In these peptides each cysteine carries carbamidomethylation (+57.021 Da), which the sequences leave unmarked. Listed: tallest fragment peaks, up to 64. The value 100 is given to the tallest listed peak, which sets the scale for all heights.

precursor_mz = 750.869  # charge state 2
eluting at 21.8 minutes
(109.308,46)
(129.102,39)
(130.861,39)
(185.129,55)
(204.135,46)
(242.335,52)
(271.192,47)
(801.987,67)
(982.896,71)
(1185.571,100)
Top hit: AIMM(ox)QQHVQVDGK 90%
Modifications: oxidation on M4 | Elemental formula: C62H105N19O20S2 | Theoretical neutral mass: 1499.7225 Da | Intensity explained: 43% | Precursor neutral mass: 1499.723 Da | Residues the ladder does not order: A1-I2, M4-D11, G12-K13
Fragment annotation: [(204.135, "y2"), (1185.571, "y10"), (185.129, "b2"), (129.102, "y1-H2O")]

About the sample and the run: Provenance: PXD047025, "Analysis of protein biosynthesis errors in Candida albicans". The sample material stems from Candida albicans. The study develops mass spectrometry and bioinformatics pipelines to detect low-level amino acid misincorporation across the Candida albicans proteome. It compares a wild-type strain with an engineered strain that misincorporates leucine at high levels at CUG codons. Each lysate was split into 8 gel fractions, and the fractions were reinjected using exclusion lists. For digestion, trypsin was used. MS instrument: Q Exactive.